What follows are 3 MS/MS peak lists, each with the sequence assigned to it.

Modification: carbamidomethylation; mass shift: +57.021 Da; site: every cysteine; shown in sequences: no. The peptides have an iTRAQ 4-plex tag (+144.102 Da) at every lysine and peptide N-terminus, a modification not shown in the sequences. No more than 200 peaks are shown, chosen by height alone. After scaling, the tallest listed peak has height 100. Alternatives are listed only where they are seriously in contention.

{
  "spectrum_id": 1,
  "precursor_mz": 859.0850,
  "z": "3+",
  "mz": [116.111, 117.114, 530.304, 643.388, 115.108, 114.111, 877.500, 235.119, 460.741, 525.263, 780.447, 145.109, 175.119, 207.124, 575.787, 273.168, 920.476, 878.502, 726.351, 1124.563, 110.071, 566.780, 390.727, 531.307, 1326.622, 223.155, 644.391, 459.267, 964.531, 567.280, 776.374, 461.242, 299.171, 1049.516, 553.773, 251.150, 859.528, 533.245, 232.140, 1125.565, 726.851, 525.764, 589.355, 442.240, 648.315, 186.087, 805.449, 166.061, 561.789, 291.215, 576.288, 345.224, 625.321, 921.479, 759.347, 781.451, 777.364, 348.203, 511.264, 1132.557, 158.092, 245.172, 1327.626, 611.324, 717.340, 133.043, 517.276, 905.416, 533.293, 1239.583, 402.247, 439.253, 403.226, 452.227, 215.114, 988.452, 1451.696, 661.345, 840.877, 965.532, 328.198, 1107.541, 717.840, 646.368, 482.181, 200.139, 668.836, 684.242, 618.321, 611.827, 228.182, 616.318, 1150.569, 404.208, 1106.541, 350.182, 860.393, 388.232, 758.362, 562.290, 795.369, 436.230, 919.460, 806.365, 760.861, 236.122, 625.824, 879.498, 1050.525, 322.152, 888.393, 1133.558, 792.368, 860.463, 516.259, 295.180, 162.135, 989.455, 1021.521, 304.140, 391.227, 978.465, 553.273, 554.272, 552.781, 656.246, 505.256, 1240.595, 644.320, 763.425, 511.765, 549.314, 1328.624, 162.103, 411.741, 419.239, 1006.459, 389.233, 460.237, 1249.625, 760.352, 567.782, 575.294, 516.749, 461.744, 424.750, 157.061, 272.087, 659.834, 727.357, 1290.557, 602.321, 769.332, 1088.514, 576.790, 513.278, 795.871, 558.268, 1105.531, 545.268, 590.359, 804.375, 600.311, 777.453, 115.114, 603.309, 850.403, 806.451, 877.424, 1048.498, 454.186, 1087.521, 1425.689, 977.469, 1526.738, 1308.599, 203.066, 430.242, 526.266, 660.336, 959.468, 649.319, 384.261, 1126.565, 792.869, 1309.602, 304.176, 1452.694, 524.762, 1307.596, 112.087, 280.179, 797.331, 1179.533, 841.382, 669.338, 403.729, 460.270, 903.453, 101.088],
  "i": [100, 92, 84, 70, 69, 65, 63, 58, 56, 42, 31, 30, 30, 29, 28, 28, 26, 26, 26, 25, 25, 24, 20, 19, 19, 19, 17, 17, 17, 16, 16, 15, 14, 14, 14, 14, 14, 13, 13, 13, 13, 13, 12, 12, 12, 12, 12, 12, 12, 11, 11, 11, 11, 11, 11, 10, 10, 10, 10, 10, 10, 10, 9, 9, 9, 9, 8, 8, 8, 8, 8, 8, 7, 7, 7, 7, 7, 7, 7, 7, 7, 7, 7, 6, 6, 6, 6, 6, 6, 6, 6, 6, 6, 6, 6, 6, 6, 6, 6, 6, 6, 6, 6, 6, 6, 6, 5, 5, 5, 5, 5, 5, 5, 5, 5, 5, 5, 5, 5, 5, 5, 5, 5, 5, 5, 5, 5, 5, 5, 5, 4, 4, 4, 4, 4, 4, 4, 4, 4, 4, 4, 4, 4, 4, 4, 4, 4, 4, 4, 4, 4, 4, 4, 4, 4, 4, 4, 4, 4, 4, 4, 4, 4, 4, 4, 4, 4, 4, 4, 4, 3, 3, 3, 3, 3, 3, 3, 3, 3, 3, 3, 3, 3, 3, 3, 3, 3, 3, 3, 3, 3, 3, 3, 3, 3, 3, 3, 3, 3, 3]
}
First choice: QMEKDETVSDCSPHIANIGR, high
Matched peaks: immonium H (110.071) | immonium R-NH3 (112.087) | reporter (114.111) | reporter (115.108) | reporter (115.114) | reporter (116.111) | reporter (117.114) | immonium C(cam) (133.043) | tag ion (145.109) | y1-NH3 (158.092) | y1 (175.119) | AN internal (186.087) | SD internal (203.066) | PH-CO internal (207.124) | y2-NH3 (215.114) | HI-CO internal (223.155) | y2 (232.140) | PH internal (235.119) | PH internal 13C (236.122) | a1 (245.172) | HI internal (251.150) | b1 (273.168) | IAN internal (299.171) | SPH-H2O internal (304.140) | SPH internal (322.152) | y3-NH3 (328.198) | y3 (345.224) | PHI internal (348.203) | KD internal (388.232) | y7^2 (390.727) | y7^2 13C (391.227) | EK internal (402.247) | b4^2 (403.226) | b4^2 13C (403.729) | b2 (404.208) | PHIA internal (419.239) | HIAN internal (436.230) | y8^2 (439.253) | y4-NH3 (442.240) | b5-NH3^2 (452.227) | y4 (459.267) | y4 13C (460.270) | b5^2 (460.741) | b5^2 13C (461.242) | b5^2 13C2 (461.744) | CSPH internal (482.181) | a3 (505.256) | y5-NH3 (513.278) | b6-H2O^2 (516.259) | b6-NH3^2 (516.749) | EKD internal (517.276) | b6^2 (525.263) | b6^2 13C (525.764) | b6^2 13C2 (526.266) | y5 (530.304) | y5 13C (531.307) | b3 (533.245) | b7-H2O^2 (566.780) | b7-H2O^2 13C (567.280) | b7-H2O^2 13C2 (567.782) | b7^2 (575.787) | b7^2 13C (576.288) | b7^2 13C2 (576.790) | b8-H2O^2 (616.318) | KDET internal (618.321) | b8^2 (625.321) | b8^2 13C (625.824) | y6 (643.388) | y6 13C (644.391) | PHIANI internal (646.368) | MEKD internal (648.315) | MEKD internal 13C (649.319) | b9-H2O^2 (659.834) | b9-H2O^2 13C (660.336) | b9^2 (668.836) | b9^2 13C (669.338) | b10-H2O^2 (717.340) | b10-H2O^2 13C (717.840) | b10^2 (726.351) | b10^2 13C (726.851) | b10^2 13C2 (727.357) | y7-NH3 (763.425) | a4 (777.453) | y7 (780.447) | y7 13C (781.451) | b4 (805.449) | b11^2 (806.365) | b4 13C (806.451) | b12-H2O^2 (840.877) | b12-H2O^2 13C (841.382) | y8 (877.500) | y8 13C (878.502) | y8 13C2 (879.498) | b5-NH3 (903.453) | b5 (920.476) | b5 13C (921.479) | y9 (964.531) | y9 13C (965.532) | a6 (1021.521) | b6 (1049.516) | b6 13C (1050.525) | y10-NH3 (1107.541) | y10 (1124.563) | y10 13C (1125.565) | y10 13C2 (1126.565) | b7-H2O (1132.557) | b7-H2O 13C (1133.558) | b7 (1150.569) | y11 (1239.583) | y11 13C (1240.595) | b8 (1249.625) | y12-H2O (1308.599) | y12-H2O 13C (1309.602) | y12 (1326.622) | y12 13C (1327.626) | y12 13C2 (1328.624) | y13 (1425.689) | b10 (1451.696) | b10 13C (1452.694) | y14 (1526.738)

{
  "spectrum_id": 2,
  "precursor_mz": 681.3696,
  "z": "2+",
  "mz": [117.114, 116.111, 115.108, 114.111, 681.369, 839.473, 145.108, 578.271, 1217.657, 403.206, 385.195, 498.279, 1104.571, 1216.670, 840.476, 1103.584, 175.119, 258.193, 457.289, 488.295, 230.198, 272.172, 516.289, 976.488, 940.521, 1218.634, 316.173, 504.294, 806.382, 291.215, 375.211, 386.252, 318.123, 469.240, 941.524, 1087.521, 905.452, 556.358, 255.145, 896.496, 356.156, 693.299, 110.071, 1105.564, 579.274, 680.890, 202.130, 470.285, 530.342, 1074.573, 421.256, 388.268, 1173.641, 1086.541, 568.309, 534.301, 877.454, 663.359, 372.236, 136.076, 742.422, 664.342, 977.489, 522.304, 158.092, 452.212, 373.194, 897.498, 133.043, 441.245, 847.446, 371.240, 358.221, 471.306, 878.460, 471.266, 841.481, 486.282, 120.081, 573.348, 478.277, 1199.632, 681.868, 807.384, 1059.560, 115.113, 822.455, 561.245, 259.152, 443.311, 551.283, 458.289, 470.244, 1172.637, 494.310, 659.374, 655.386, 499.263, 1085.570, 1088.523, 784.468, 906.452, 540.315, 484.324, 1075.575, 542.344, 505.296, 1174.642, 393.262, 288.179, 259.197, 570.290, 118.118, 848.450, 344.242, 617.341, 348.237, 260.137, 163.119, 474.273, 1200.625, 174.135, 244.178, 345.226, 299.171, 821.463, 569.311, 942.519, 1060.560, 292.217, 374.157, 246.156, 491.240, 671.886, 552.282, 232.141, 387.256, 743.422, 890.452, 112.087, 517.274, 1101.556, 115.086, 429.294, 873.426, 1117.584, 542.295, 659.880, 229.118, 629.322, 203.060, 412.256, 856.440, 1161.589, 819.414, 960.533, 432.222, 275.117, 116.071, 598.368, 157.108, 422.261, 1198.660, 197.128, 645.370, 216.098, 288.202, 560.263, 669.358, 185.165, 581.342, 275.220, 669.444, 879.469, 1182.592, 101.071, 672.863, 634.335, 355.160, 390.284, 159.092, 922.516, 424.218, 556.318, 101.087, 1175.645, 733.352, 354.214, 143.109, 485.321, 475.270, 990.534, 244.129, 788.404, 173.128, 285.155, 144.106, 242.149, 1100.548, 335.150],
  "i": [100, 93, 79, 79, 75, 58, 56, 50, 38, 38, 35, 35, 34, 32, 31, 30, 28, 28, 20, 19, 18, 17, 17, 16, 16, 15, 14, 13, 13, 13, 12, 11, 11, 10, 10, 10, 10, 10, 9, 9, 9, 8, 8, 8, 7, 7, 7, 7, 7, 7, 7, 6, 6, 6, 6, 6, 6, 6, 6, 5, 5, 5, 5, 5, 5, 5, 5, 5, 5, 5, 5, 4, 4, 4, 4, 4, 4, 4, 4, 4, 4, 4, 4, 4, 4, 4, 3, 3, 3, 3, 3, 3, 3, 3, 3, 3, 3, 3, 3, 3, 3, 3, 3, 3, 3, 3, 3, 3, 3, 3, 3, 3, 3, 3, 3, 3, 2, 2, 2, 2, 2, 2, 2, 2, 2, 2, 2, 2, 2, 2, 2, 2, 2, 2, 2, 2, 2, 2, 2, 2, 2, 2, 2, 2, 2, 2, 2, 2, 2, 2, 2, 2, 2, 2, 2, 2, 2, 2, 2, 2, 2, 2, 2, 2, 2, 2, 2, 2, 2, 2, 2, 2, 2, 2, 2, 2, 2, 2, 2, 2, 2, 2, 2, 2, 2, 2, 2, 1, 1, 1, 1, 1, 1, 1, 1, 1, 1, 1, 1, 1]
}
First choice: IQAVIDSGVCR, high
Matched peaks: immonium Q (101.071) | immonium R-NH3 (112.087) | reporter (114.111) | reporter (115.108) | reporter (115.113) | reporter (116.111) | reporter (117.114) | reporter 13C (118.118) | immonium C(cam) (133.043) | tag ion (145.108) | y1-H2O (157.108) | y1-NH3 (158.092) | y1 (175.119) | a1 (230.198) | SGV internal (244.129) | b1 (258.193) | b1 13C (259.197) | QAV internal (299.171) | y2-NH3 (318.123) | y2 (335.150) | b2 (386.252) | b2 13C (387.256) | QAVI internal (412.256) | a3 (429.294) | b3 (457.289) | b3 13C (458.289) | y4 (491.240) | b4 (556.358) | y5-H2O (560.263) | y5-NH3 (561.245) | y5 (578.271) | y5 13C (579.274) | b5 (669.444) | precursor-NH3^2 (672.863) | precursor^2 (681.369) | precursor^2 13C (681.868) | y6 (693.299) | b6 (784.468) | y7 (806.382) | y7 13C (807.384) | y8 (905.452) | y8 13C (906.452) | y9 (976.488) | y9 13C (977.489) | y10-H2O (1086.541) | y10-NH3 (1087.521) | y10-NH3 13C (1088.523)

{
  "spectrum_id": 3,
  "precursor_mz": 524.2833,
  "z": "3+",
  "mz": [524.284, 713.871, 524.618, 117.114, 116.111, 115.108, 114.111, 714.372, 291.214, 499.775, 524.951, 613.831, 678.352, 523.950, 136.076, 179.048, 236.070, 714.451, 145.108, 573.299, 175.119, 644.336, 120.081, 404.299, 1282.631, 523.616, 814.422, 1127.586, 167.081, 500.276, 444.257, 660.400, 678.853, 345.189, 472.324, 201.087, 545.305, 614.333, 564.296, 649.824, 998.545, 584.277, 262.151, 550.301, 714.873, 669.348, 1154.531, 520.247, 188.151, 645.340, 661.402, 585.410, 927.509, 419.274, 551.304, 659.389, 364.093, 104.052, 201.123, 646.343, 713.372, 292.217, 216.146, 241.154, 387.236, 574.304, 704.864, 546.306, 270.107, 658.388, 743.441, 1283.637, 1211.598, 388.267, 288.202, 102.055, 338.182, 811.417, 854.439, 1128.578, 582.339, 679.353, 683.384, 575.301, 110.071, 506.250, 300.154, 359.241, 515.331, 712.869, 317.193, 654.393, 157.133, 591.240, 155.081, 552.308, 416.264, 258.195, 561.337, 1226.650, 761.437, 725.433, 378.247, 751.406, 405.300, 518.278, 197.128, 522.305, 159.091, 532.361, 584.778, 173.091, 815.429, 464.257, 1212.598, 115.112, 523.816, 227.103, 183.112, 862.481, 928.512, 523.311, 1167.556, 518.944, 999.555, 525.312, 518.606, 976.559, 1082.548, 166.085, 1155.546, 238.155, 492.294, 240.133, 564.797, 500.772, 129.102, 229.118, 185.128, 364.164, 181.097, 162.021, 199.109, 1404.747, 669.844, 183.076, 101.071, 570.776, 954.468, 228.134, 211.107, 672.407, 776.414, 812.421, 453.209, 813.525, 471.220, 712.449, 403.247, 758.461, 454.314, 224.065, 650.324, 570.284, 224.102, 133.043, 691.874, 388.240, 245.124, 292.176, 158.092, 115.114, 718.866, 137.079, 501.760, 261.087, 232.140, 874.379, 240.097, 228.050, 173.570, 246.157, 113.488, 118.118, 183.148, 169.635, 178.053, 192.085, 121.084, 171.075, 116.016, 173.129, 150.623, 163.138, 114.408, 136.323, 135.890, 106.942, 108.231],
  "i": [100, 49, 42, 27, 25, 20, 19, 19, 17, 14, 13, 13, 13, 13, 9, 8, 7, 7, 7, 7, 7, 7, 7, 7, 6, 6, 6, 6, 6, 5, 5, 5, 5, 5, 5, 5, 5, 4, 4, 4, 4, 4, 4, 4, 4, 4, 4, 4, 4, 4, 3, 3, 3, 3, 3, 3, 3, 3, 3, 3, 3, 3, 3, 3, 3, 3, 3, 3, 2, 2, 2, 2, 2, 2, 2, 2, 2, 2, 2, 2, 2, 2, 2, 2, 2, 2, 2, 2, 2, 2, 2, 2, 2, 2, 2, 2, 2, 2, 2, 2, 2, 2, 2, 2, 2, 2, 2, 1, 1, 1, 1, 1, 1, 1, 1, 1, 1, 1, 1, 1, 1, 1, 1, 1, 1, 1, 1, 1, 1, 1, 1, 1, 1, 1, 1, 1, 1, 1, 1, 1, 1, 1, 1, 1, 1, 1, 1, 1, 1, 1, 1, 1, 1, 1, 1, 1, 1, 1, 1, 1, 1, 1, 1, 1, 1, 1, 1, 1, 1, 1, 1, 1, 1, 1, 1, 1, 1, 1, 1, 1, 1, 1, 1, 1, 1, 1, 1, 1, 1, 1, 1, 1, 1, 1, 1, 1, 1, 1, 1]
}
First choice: ALDTM(+15.99)NFDVIK, fairly high
Matched peaks: immonium M (104.052) | reporter (114.111) | reporter (115.108) | reporter (115.112) | reporter (115.114) | reporter (116.111) | reporter (117.114) | reporter 13C (118.118) | immonium F (120.081) | immonium F 13C (121.084) | tag ion (145.108) | a1 (188.151) | b1 (216.146) | y1 (291.214) | y1 13C (292.217) | y2 (404.299) | y2 13C (405.300) | a3 (416.264) | b3 (444.257) | precursor-H2O^3 (518.278) | precursor-NH3^3 (518.606) | precursor-NH3^3 13C (518.944) | precursor^3 (524.284) | precursor^3 13C (524.618) | precursor^3 13C2 (524.951) | b4 (545.305) | b4 13C (546.306) | y8^2 (564.296) | y8^2 13C (564.797) | y10-H2O^2 (669.348) | y10-H2O^2 13C (669.844) | y10^2 (678.352) | y10^2 13C (678.853) | y10^2 13C2 (679.353) | y6-NH3 (862.481) | y8 (1127.586)

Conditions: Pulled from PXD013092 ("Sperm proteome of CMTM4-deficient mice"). Origin (species): Mus musculus. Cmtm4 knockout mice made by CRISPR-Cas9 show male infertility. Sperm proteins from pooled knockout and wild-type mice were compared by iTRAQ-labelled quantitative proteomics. The sample: material: sperm; itraq mix: Cmtm4 knockout and wild type. The proteins were cleaved with trypsin. Mass spectrometer used: Q Exactive.